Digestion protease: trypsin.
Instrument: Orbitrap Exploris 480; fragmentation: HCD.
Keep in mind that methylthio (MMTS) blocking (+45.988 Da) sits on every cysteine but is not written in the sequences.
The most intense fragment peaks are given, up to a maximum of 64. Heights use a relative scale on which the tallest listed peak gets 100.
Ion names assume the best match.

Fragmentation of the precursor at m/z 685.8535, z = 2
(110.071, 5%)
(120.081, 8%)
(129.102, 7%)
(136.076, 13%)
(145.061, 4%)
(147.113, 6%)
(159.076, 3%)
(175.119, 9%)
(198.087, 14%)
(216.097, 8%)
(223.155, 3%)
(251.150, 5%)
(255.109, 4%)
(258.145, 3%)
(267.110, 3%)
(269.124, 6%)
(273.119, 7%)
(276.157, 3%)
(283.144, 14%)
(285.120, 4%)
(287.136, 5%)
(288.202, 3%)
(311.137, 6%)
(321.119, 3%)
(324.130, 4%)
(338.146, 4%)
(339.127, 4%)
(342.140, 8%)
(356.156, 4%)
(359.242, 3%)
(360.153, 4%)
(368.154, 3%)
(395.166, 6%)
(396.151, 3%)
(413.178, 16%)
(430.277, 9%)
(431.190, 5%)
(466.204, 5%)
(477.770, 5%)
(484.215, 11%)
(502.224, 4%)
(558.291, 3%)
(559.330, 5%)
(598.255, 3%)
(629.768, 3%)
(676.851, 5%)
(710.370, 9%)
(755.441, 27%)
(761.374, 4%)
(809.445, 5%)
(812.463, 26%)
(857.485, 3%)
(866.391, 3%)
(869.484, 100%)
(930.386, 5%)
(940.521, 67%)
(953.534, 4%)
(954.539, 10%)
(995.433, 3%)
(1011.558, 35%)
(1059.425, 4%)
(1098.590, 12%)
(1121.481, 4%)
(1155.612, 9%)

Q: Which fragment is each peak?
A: 175.12 = y1; 288.20 = y2; 359.24 = y3; 430.28 = y4; 755.44 = y7; 812.46 = y8; 869.48 = y9; 940.52 = y10; 1011.56 = y11; 1098.59 = y12; 1155.61 = y13; 145.06 = b2; 216.10 = b3; 273.12 = b4; 360.15 = b5; 431.19 = b6; 502.22 = b7; 198.09 = b3-H2O; 255.11 = b4-H2O; 342.14 = b5-H2O; 413.18 = b6-H2O; 484.22 = b7-H2O; 598.26 = b9-H2O; 676.85 = parent-H2O²⁺; 159.08 = int SA; 287.14 = int AGSA

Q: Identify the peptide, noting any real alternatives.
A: GSAGSAAGGPVEAAIR
ID confidence: 99%
Next best: -

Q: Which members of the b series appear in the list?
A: b2, b3, b4, b5, b6 and b7.

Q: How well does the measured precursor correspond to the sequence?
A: With a calculated m/z of 685.8548, the error comes to -1.9 ppm.